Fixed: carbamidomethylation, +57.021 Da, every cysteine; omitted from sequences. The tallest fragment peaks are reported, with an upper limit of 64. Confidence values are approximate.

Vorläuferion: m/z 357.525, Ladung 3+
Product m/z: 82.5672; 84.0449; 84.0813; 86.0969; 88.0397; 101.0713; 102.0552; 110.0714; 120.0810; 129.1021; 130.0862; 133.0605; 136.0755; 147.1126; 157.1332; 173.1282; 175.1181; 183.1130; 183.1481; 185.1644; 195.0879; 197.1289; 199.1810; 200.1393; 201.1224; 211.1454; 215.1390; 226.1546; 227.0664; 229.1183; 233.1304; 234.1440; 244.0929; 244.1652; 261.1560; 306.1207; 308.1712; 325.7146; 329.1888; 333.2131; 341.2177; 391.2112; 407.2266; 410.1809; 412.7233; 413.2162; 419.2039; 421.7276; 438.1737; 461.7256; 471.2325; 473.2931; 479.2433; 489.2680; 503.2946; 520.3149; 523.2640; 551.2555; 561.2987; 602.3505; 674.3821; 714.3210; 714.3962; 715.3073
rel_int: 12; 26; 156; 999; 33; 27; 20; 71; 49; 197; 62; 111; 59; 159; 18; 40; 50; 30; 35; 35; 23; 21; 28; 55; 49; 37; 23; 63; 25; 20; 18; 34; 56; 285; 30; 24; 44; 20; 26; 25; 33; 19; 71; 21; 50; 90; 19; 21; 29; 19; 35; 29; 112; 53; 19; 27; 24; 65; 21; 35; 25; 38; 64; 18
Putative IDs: {"IDQGHLYPK": "very strong"}
Mods: none
Molecular formula: C49H75N13O14
Monoisotopic mass: 1069.5556 Da
Cleavages seen: 8 of 8
Protein: Short-chain specific acyl-CoA dehydrogenase, mitochondrial (A0A7M6UVL9)
Protein positions: 49-57
Protein's organism: Nasonia vitripennis
Neutral mass: 1069.553 Da
Order taken from the database: none
Annotation: Imm-Q-NH3 = 84.0449; Imm-K-NH3 = 84.0813; Imm-L/I = 86.0969; Imm-D = 88.0397; Imm-Q = 101.0713; Imm-H = 110.0714; y1-H2O = 129.1021; y1-NH3 = 130.0862; Imm-Y = 136.0755; y1 = 147.1126; int. GH = 195.0879; a2 = 201.1224; y2-H2O = 226.1546; b2 = 229.1183; int. DQ = 244.0929; y2 = 244.1652; int. GHL = 308.1712; y5^2 = 329.1888; y3 = 407.2266; y7-NH3^2 = 413.2162; y7^2 = 421.7276; int. DQGH = 438.1737; int. GHLY = 471.2325; y8^2 = 479.2433; y4 = 520.3149; a5 = 523.2640; b5 = 551.2555; y6 = 714.3962

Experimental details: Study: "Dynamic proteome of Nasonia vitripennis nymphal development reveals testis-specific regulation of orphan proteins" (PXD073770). This sample is of Nasonia vitripennis origin. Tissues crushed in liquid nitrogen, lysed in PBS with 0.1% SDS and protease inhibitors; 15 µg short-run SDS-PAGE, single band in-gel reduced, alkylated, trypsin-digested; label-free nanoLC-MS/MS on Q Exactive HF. The peptides result from digestion with trypsin. The instrument used was Q Exactive HF.